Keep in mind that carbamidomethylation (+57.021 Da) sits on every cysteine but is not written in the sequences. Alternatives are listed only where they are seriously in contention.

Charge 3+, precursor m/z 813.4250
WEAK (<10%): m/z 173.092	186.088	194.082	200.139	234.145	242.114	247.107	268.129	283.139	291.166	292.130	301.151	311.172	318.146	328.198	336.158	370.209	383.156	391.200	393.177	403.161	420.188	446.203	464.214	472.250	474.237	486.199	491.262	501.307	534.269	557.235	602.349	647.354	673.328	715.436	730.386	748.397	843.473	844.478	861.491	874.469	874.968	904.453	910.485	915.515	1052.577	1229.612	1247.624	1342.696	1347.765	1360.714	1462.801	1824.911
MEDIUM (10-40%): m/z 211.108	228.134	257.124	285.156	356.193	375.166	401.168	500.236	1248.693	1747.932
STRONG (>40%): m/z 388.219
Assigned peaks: 173.092: internal-TA | 186.088: internal-QG | 200.139: a2+ | 211.108: b2-NH3+ | 228.134: b2+ | 234.145: y2+ | 242.114: internal-PGS | 257.124: internal-QGA | 268.129: b3-NH3+ | 285.156: b3+ | 291.166: y3+ | 292.130: internal-GAY | 318.146: internal-AYT-H2O | 328.198: a4+ | 336.158: internal-AYT | 356.193: b4+ | 370.209: y4-H2O+ | 388.219: y4+ | 393.177: internal-GAYT | 401.168: internal-PSTD | 420.188: internal-QGAY | 500.236: internal-PSTDV | 501.307: y5+ | 534.269: internal-PVHAE | 602.349: y6+ | 647.354: internal-PVHAEL | 673.328: b7-H2O+ | 715.436: y7+ | 844.478: y8+ | 874.469: y17++ | 874.968: y17++ isotope | 915.515: y9+ | 1052.577: y10+ | 1248.693: y12+ | 1347.765: y13+ | 1462.801: y14+ | 1747.932: y17+
Peptide matches: {"VQGAYTAPSTDVPVHAELTIPGSK": "99%"}
Mods: none | Elemental formula: C108H172N28O36 | Theoretical neutral mass: 2437.2489 Da | Mass error: +1.7 ppm | Neutral mass: 2437.253 Da | Order not fixed by the main ion series: V1-Q2, Y5-A7, P8-T10, P13-V14, S23-K24

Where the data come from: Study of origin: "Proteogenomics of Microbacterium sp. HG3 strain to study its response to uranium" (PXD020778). In terms of species, the sample is from Microbacterium sp. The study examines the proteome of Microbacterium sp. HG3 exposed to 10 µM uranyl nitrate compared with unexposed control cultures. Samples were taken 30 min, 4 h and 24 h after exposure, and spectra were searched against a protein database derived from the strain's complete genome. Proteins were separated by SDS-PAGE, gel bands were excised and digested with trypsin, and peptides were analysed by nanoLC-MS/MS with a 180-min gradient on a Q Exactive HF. Experimental condition: strain: HG3. The proteins underwent trypsin digestion. MS used: Q Exactive HF.